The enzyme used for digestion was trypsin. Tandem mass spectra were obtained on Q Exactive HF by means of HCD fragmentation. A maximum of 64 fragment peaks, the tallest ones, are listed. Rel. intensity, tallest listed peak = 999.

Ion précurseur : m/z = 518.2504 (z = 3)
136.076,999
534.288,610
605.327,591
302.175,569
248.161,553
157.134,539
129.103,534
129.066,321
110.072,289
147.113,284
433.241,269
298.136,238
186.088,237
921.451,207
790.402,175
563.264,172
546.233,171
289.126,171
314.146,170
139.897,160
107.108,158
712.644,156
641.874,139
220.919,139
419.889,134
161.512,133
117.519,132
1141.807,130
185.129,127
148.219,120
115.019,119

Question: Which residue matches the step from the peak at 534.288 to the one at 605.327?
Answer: The spacing of 71.039 matches alanine (A), whose residue mass is 71.037.

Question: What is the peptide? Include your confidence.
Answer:
1. QNASYQAGQATGQTK (confidence 0.99)

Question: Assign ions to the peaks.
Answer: int AG 129.066, y1-H2O 129.103, imm. Y 136.076, y1 147.113, int NA 186.088, y2 248.161, b3 314.146, y4 433.241, y5 534.288, b5-H2O 546.233, y6 605.327, y8 790.402